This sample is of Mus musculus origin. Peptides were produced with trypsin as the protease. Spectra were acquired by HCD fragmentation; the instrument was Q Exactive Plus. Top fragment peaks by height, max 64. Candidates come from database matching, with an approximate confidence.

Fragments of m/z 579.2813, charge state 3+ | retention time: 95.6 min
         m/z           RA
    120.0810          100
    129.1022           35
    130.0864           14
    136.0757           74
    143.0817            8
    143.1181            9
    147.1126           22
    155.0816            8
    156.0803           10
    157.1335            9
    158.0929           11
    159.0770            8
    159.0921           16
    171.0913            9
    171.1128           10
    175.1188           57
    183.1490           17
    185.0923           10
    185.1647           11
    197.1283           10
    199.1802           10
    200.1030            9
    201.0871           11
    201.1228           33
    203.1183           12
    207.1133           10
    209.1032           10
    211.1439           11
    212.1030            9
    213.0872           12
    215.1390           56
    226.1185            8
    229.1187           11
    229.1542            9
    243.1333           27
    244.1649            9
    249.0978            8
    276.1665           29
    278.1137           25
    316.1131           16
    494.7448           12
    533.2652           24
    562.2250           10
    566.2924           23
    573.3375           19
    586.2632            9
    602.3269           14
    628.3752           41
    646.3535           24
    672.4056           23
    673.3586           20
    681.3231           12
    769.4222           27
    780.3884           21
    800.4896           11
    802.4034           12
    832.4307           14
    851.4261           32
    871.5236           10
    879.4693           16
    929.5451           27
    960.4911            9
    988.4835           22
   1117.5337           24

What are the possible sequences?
{"IEYNVEHAVDYVER": "99%"}

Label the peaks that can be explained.
136.08 immonium Y
158.09 y1-NH3
175.12 y1
215.14 a2
243.13 b2
494.74 y8++
566.29 y4
681.32 y5
780.39 y6
851.43 y7
988.48 y8
1117.53 y9

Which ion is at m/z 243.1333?
m/z 243.1333 is assigned as b2, that is, the first 2 residues (IE), charge 1+.

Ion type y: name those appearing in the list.
y1, y4, y5, y6, y7, y8 and y9.

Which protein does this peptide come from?
Syntaxin-1A (Stx1a, O35526), residues 233 to 246.